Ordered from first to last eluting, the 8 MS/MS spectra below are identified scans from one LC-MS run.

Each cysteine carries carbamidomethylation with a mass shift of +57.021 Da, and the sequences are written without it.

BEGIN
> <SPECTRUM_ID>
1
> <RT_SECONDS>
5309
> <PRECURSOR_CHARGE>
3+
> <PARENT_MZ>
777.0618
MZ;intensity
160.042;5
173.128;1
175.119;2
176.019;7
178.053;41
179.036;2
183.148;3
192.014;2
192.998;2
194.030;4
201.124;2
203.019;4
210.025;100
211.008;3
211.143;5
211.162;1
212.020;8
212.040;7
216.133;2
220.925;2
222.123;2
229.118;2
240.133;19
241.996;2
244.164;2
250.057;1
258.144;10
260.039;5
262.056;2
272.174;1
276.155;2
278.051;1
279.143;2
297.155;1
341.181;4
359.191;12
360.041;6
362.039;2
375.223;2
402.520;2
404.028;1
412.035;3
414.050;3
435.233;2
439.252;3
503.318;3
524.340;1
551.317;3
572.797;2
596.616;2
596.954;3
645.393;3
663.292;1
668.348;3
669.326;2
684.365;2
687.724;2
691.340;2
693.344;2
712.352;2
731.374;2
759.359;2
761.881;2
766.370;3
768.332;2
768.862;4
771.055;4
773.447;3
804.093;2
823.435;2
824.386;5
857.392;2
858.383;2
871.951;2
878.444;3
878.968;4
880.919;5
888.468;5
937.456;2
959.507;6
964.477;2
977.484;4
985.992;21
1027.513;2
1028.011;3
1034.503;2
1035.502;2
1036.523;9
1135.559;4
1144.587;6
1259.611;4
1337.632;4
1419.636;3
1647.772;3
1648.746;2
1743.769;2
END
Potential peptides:
- EKTPLIDLCDGQADQAAKVEK	near certain, 99%
Modified residues: only the fixed ones; Elemental formula: C98H165N27O36S; Matched intensity: 32%; Backbone bonds with an ion: 15 of 20
Identified fragments: b(2)-18 at 240.133; b(2) at 258.144; y(2) at 276.155; b(3)-18 at 341.181; b(3) at 359.191; y(3) at 375.223; internal PLID at 439.252; y(4) at 503.318; b(5)-18 at 551.317; y(11)(2+) at 572.797; y(6) at 645.393; b(13)-18(2+) at 712.352; precursor-18(3+) at 771.055; y(7) at 773.447; y(15)(2+) at 824.386; y(16)(2+) at 880.919; y(8) at 888.468; y(17)(2+) at 937.456; y(9) at 959.507; y(18)-17(2+) at 977.484; y(18)(2+) at 985.992; b(19)(2+) at 1027.513; y(19)-17(2+) at 1028.011; y(19)(2+) at 1036.523; y(11) at 1144.587; y(12) at 1259.611; y(13) at 1419.636; y(15) at 1647.772

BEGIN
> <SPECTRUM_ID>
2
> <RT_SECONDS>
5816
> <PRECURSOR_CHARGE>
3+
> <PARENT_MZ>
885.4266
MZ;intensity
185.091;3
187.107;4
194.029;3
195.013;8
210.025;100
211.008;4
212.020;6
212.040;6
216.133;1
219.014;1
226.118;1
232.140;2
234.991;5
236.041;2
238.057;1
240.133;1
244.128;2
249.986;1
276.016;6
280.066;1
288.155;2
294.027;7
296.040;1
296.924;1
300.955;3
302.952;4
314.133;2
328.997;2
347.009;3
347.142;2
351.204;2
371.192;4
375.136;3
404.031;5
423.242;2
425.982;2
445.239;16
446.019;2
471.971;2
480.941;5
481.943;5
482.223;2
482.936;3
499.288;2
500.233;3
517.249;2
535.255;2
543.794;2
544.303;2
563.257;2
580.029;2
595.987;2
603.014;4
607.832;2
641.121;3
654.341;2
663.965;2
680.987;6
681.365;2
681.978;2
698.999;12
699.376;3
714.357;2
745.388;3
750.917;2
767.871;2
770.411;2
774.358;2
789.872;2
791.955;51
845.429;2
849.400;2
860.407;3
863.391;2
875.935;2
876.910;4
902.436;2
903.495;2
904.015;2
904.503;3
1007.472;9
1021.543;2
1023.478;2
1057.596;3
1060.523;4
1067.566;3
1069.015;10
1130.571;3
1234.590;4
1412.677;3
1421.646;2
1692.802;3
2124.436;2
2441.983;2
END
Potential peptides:
- SVTTEPSSLKSSDTNIFDSNVPSNK	very likely, 90%
Modified residues: none; Elemental formula: C111H180N30O45; Matched intensity: 17%; Backbone bonds with an ion: 11 of 24
Identified fragments: b(2) at 187.107; y(2)-17 at 244.128; b(3) at 288.155; b(4)-18 at 371.192; y(4) at 445.239; b(5)-18 at 500.233; y(5) at 544.303; y(7) at 745.388; b(15)(2+) at 767.871; y(8) at 860.407; y(16)(2+) at 876.910; b(9) at 902.436; y(9) at 1007.472; y(20)-17(2+) at 1060.523; y(20)(2+) at 1069.015; y(11) at 1234.590

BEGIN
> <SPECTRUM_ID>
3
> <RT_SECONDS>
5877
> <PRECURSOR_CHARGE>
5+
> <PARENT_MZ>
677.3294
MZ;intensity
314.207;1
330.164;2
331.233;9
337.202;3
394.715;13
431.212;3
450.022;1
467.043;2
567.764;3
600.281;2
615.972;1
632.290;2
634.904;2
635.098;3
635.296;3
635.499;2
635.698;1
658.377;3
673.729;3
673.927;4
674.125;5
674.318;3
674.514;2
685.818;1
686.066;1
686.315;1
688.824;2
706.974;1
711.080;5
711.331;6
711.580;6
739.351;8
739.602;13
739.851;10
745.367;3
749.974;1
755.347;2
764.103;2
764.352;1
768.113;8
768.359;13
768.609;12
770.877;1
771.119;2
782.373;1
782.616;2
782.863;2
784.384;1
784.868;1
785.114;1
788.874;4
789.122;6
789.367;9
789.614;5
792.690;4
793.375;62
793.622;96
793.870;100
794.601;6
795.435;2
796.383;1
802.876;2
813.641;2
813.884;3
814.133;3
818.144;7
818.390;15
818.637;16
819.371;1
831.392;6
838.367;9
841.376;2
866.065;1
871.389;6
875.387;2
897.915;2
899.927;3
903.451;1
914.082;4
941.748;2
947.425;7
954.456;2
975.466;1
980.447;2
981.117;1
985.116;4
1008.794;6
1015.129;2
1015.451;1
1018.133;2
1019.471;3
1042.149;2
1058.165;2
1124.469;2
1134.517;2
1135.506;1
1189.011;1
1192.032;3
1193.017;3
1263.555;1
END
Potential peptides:
- LVTDLTKVHKECCHGDLLECADDRADLAK	near certain, 99%
Modified residues: only the fixed ones; Elemental formula: C140H232N42O49S3; Matched intensity: 32%; Backbone bonds with an ion: 18 of 28
Identified fragments: b(3) at 314.207; internal TDL at 330.164; y(3) at 331.233; y(6)(2+) at 337.202; y(7)(2+) at 394.715; internal TDLT at 431.212; y(10)(2+) at 567.764; y(16)(3+) at 600.281; y(11)(2+) at 632.290; precursor-18(5+) at 673.729; precursor-17(5+) at 673.927; precursor-17(5+) iso1 at 674.125; y(12)(2+) at 688.824; y(18)(3+) at 706.974; y(13)(2+) at 745.367; b(13)-17(2+) at 784.384; y(20)(3+) at 792.690; y(14)-18(2+) at 793.870; y(14)(2+) at 802.876; y(15)(2+) at 831.392; y(21)(3+) at 838.367; y(22)(3+) at 871.389; y(16)(2+) at 899.927; y(8) at 903.451; y(23)(3+) at 914.082; b(26)(3+) at 1018.133; y(19)(2+) at 1124.469; y(10) at 1134.517; y(11) at 1263.555

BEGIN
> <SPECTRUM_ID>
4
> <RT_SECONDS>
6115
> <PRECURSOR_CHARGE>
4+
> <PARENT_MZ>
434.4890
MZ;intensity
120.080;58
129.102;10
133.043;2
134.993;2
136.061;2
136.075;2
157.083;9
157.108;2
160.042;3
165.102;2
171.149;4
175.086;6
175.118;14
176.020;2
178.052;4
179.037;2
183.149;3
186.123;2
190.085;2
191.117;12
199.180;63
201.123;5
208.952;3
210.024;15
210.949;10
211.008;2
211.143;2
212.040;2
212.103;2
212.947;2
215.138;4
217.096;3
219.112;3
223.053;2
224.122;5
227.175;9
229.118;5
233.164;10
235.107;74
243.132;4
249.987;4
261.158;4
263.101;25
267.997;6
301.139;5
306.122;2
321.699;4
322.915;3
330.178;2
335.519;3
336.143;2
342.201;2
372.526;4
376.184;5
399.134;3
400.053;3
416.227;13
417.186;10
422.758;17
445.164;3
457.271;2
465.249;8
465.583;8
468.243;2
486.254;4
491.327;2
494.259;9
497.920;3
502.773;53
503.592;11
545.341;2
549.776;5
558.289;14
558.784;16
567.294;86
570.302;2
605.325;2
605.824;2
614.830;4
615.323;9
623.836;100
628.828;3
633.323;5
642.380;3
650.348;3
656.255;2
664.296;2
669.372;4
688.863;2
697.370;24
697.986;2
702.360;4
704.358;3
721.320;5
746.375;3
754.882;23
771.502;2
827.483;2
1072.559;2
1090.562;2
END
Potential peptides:
- LIDFLECGKTNLRR	near certain, 99%
Modified residues: only the fixed ones; Elemental formula: C75H127N23O22S; Matched intensity: 75%; Backbone bonds with an ion: 7 of 13
Identified fragments: immonium F at 120.080; immonium C(cam) at 133.043; y(1)-18 at 157.108; y(1) at 175.118; internal GK at 186.123; a(2) at 199.180; internal ID-28 at 201.123; internal LE-28 at 215.138; b(2) at 227.175; internal ID at 229.118; internal FL-28 at 233.164; internal DF-28 at 235.107; internal LE at 243.132; internal FL at 261.158; internal DF at 263.101; y(8)(3+) at 335.519; b(3) at 342.201; internal IDF at 376.184; y(10)(3+) at 416.227; y(7)(2+) at 422.758; y(11)(3+) at 465.249; y(11)(3+) iso1 at 465.583; y(8)-17(2+) at 494.259; y(8)(2+) at 502.773; y(12)(3+) at 503.592; y(9)-18(2+) at 558.289; y(9)-17(2+) at 558.784; y(9)(2+) at 567.294; y(10)-18(2+) at 614.830; y(10)-17(2+) at 615.323; y(10)(2+) at 623.836; y(11)-17(2+) at 688.863; y(11)(2+) at 697.370; y(12)-17(2+) at 746.375; y(12)(2+) at 754.882; y(7)-17 at 827.483

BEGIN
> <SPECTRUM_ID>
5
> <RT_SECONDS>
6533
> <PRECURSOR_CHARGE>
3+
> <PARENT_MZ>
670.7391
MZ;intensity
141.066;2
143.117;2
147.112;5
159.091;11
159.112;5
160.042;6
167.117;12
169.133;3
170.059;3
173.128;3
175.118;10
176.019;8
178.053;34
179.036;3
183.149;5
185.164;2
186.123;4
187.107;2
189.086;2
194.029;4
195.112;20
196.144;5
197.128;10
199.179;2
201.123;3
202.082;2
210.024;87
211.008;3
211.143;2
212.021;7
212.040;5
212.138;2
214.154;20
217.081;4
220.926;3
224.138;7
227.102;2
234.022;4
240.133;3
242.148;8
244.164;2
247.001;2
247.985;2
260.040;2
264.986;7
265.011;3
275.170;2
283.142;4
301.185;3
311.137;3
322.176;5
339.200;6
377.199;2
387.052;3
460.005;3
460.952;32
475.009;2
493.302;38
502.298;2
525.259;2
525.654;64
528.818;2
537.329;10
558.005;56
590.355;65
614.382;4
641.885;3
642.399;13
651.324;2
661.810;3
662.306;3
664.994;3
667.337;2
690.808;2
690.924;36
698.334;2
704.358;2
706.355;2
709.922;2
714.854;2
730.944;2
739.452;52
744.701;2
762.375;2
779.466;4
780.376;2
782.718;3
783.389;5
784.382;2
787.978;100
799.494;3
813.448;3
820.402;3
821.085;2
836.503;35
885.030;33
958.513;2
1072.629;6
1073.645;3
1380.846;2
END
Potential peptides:
- QLPPPPPPIPPPRPLIQR	very likely, 90%
Modified residues: none; Elemental formula: C96H156N26O21; Matched intensity: 47%; Backbone bonds with an ion: 8 of 17
Identified fragments: y(1) at 175.118; a(2) at 214.154; b(2)-18 at 224.138; b(2) at 242.148; b(3)-17 at 322.176; b(3) at 339.200; internal PPPPI at 502.298; y(9)-17(2+) at 528.818; y(9)(2+) at 537.329; y(15)(3+) at 558.005; y(16)(3+) at 590.355; y(11)(2+) at 642.399; y(12)(2+) at 690.924; y(13)-17(2+) at 730.944; y(13)(2+) at 739.452; y(14)-17(2+) at 779.466; y(14)(2+) at 787.978; y(15)(2+) at 836.503; y(16)(2+) at 885.030; y(9) at 1073.645; y(12) at 1380.846

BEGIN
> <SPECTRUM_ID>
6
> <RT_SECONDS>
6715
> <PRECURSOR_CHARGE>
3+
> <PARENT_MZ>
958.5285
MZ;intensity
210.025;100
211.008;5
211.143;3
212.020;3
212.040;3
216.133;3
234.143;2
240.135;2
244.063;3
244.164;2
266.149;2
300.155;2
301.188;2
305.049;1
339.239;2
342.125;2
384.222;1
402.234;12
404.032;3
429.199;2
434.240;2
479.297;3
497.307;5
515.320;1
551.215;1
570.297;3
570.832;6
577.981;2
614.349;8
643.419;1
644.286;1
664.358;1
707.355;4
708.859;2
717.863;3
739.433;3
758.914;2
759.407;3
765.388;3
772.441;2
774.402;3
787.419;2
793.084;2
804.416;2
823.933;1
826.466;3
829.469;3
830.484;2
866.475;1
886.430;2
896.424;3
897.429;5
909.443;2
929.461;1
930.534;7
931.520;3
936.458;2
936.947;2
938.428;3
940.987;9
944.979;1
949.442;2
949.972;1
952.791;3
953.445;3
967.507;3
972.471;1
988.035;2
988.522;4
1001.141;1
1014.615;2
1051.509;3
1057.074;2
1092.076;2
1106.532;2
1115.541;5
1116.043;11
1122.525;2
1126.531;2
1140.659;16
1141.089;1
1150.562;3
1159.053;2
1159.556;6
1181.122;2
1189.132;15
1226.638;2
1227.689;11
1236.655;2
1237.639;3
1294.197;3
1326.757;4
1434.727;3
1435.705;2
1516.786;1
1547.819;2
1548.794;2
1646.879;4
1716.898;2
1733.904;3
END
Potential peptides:
- ASKPLPPAPAPDEYLVSPITGEKIPASK	near certain, 99%
Modified residues: none; Elemental formula: C132H213N31O40; Matched intensity: 34%; Backbone bonds with an ion: 15 of 27
Identified fragments: y(2)-18 at 216.133; y(2) at 234.143; internal APA at 240.135; internal PPA at 266.149; internal KPL at 339.239; internal PDE at 342.125; b(4) at 384.222; y(4) at 402.234; internal PPAPA at 434.240; b(5)-18 at 479.297; b(5) at 497.307; y(5) at 515.320; y(11)(2+) at 570.832; y(12)(2+) at 614.349; y(6) at 643.419; b(14)-18(2+) at 708.859; b(14)(2+) at 717.863; b(15)(2+) at 774.402; b(16)(2+) at 823.933; y(8) at 829.469; y(16)(2+) at 866.475; b(10) at 930.534; y(21)(2+) at 1092.076; y(11) at 1140.659; y(23)(2+) at 1189.132; y(12) at 1227.689; b(24)(2+) at 1236.655; y(25)(2+) at 1294.197; y(13) at 1326.757; b(14) at 1434.727; b(15) at 1547.819; b(16) at 1646.879; b(17) at 1733.904
Probably mixed in: IGEEQSPEDAEDGPPELLFIHGGHTAK, 3+, precursor 958.46. Ions: b(3) at 300.155; b(4) at 429.199; y(6) at 570.297; b(6) at 644.286; y(7) at 707.355; y(9) at 967.507

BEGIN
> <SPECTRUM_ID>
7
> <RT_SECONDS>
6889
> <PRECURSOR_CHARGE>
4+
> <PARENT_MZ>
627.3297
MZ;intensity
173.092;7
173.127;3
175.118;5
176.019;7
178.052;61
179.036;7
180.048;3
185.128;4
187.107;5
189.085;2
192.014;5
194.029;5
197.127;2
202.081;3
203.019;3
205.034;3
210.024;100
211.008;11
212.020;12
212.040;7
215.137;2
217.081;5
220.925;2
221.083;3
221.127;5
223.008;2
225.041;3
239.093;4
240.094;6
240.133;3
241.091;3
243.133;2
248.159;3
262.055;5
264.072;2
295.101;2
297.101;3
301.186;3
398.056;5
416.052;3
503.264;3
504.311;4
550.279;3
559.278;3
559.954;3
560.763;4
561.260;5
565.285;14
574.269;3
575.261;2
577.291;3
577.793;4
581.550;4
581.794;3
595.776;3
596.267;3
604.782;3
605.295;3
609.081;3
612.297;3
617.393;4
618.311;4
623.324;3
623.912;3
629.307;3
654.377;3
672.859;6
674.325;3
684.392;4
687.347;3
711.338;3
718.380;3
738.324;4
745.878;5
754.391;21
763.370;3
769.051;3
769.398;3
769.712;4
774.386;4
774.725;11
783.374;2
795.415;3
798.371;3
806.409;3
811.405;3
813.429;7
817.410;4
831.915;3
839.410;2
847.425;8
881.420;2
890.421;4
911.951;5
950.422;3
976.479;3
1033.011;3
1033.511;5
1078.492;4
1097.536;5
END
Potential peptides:
- AIKELEEWYARQDEQLQKTK	near certain, 99%
Modified residues: none; Elemental formula: C111H176N30O36; Matched intensity: 22%; Backbone bonds with an ion: 12 of 19
Identified fragments: b(2) at 185.128; y(2) at 248.159; y(12)(3+) at 503.264; y(4) at 504.311; y(13)(3+) at 565.285; b(9)(2+) at 581.794; y(5) at 617.393; y(11)(2+) at 672.859; b(6) at 684.392; y(12)-17(2+) at 745.878; y(12)(2+) at 754.391; y(18)(3+) at 774.725; b(7)-18 at 795.415; b(7) at 813.429; y(13)(2+) at 847.425; b(14)(2+) at 881.420; y(14)(2+) at 911.951; y(15)(2+) at 976.479; y(16)(2+) at 1033.011; y(16)(2+) iso1 at 1033.511; y(17)(2+) at 1097.536

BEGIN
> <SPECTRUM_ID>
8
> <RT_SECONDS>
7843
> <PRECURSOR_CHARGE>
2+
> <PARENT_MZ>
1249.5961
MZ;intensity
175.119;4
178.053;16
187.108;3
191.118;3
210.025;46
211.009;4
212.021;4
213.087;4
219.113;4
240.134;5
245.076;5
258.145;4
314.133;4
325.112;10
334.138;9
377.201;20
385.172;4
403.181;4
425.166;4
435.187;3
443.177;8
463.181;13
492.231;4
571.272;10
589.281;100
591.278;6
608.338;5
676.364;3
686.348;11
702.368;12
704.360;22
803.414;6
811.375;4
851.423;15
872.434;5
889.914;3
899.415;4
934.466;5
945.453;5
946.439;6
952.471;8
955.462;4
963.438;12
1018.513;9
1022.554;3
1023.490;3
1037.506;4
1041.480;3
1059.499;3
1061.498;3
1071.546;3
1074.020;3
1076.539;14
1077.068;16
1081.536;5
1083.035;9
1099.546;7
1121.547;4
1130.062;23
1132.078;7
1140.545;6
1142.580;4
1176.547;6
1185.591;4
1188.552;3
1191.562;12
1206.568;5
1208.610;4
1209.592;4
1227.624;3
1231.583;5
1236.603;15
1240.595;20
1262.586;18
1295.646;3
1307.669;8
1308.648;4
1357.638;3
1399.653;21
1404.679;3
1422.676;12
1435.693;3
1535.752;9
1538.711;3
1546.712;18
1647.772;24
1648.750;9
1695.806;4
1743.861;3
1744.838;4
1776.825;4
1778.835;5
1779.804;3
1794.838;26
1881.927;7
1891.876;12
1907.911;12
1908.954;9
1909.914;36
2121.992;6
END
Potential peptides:
- AFDEKLFTFHADICTLPDTEK	near certain, 99%
Modified residues: only the fixed ones; Elemental formula: C113H168N26O36S; Matched intensity: 68%; Backbone bonds with an ion: 18 of 20
Identified fragments: a(2) at 191.118; internal PD at 213.087; b(2) at 219.113; internal DE at 245.076; y(2)-18 at 258.145; internal PDT at 314.133; b(3) at 334.138; y(3) at 377.201; a(4) at 435.187; internal PDTE at 443.177; b(4) at 463.181; y(4) at 492.231; y(5)-18 at 571.272; y(5) at 589.281; b(5) at 591.278; a(6) at 676.364; b(6)-18 at 686.348; y(6) at 702.368; b(6) at 704.360; y(7) at 803.414; b(7) at 851.423; b(15)-18(2+) at 889.914; b(8)-18 at 934.466; b(8) at 952.471; b(16)(2+) at 955.462; y(8) at 963.438; y(17)(2+) at 1018.513; y(9)-17 at 1059.499; b(18)(2+) at 1061.498; a(9) at 1071.546; y(18)-18(2+) at 1074.020; y(9) at 1076.539; b(9)-18 at 1081.536; y(18)(2+) at 1083.035; b(9) at 1099.546; y(19)(2+) at 1140.545; b(20)(2+) at 1176.547; y(10) at 1191.562; a(10) at 1208.610; b(10) at 1236.603; precursor-18(2+) at 1240.595; y(11) at 1262.586; y(12) at 1399.653; b(12) at 1422.676; b(13) at 1535.752; y(13) at 1546.712; y(14) at 1647.772; b(14) at 1695.806; y(15)-18 at 1776.825; b(15)-18 at 1778.835; b(15)-17 at 1779.804; y(15) at 1794.838; a(16) at 1881.927; y(16) at 1907.911; b(16) at 1909.914; b(18) at 2121.992

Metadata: Species in the dataset: Homo sapiens and Mus musculus. Protease for the digest: trypsin. The mass spectrometer used for acquisition was Q Exactive.